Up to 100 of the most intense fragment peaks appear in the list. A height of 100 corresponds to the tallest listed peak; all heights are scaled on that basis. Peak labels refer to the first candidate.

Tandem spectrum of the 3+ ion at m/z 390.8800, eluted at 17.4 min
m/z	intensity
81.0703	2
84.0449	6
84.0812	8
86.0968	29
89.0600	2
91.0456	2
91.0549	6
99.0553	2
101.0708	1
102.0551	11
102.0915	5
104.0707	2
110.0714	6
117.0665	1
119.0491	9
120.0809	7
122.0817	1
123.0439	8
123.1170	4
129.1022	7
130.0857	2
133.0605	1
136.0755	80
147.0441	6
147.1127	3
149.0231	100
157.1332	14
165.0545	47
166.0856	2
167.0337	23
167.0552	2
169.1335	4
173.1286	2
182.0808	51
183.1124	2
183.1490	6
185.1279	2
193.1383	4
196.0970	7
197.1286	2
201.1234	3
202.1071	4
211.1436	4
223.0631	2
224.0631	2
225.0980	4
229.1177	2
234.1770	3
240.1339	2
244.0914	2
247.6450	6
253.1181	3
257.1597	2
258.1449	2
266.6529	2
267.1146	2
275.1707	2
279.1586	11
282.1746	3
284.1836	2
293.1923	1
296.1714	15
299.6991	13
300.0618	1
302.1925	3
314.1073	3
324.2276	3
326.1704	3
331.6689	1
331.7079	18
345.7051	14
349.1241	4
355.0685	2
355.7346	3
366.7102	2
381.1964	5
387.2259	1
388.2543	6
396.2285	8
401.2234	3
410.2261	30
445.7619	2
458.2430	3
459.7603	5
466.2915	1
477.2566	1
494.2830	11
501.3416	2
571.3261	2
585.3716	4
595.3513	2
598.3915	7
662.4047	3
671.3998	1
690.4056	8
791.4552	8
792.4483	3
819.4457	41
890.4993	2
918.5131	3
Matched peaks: imm. E-H2O (84.0449), imm. L/I (86.0968), imm. E (102.0551), imm. H (110.0714), imm. Y (136.0755), y1 (182.0808), b2 (225.0980), b4²⁺ (247.6450), y2 (253.1181), b5²⁺ (296.1714), int(PVE) (326.1704), b6²⁺ (345.7051), b3 (381.1964), b7-H2O²⁺ (401.2234), b7²⁺ (410.2261), b8²⁺ (459.7603), b4-NH3 (477.2566), b4 (494.2830), a6 (662.4047), b6 (690.4056), a7 (791.4552), b7 (819.4457), b8 (918.5131)
Interpretation: SHRLPVEVAY (confidence 99%)
Modified residues: none; Chemical formula: C53H83N15O15; Theoretical neutral mass: 1169.6193 Da; Mass error: -1.0 ppm; Matched intensity: 44%; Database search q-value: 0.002; From protein: Plectin (PLEC, Q15149); Neutral mass: 1169.618 Da; Order not fixed by the main ion series: S1-H2

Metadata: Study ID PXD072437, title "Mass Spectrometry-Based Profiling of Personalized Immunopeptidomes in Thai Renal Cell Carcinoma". The sample was prepared from Homo sapiens. Sample conditions: material: kidney tumour tissue; clinical group: renal cell carcinoma; extract: HLA class I immunopeptides (W6/32 immunoprecipitation); fraction: 2. No protease was added before measurement. Instrument for these spectra: Q Exactive HF.